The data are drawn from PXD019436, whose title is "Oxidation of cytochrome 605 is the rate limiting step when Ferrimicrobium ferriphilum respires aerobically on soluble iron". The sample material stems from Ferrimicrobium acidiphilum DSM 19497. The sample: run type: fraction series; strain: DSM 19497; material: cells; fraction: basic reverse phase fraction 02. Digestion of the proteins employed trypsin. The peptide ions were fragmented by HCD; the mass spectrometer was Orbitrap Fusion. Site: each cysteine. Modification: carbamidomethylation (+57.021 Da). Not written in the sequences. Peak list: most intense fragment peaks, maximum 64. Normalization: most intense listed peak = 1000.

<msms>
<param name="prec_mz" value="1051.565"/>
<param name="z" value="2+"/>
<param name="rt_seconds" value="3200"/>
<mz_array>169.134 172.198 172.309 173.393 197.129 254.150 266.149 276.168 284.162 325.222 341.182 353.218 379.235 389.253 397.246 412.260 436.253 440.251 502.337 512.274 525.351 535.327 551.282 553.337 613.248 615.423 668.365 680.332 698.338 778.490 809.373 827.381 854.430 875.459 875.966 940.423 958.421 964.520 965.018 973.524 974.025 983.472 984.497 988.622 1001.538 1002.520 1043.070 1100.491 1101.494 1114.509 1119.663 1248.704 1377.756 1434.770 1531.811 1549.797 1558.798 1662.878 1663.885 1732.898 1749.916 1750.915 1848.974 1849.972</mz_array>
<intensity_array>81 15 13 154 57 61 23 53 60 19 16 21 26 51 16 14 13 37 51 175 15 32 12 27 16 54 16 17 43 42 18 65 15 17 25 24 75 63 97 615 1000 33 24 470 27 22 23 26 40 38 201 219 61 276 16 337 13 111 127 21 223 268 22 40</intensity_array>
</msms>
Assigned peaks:
  974.025 y17++ isotope
  973.524 y17++
  988.622 y8
  1549.797 y13
  1434.770 y12
  1750.915 y15 isotope
  1749.916 y15
  1248.704 y10
  1119.663 y9
  512.274 int PVSLD
  1663.885 y14 isotope
  1662.878 y14
  965.018 y17-NH3++
  169.134 int VP-CO
  964.520 y17-H2O++
  254.150 b3
  1377.756 y11
  284.162 int PVS
  197.129 int VP
  615.423 y5
  276.168 y2
  502.337 y4
  389.253 y3
  778.490 y6
  1849.972 y16 isotope
  1114.509 b11
  440.251 b5
  983.472 b10
  535.327 b6-H2O
  553.337 b6
  875.966 y15++ isotope
  266.149 int PVS-H2O
  1848.974 y16
  1732.898 y15-NH3
  353.218 b4
  325.222 a4
  875.459 y15++
  397.246 int PVSL
  668.365 b7
  854.430 b9
  412.260 a5
Leading candidate: GVPVSLDGEEMPLYLLITR
Probability correct: 0.99
Other candidates: none
Chemical formula: C95H156N22O29S
Theoretical neutral mass: 2101.1129 Da
Source protein: Argininosuccinate synthase (argG, A0A0D8FSV4)
Location: 221-239
Organism: Ferrimicrobium acidiphilum
Neutral mass: 2101.115 Da
Order taken from the database: G1-V2, P12-L13, T18-R19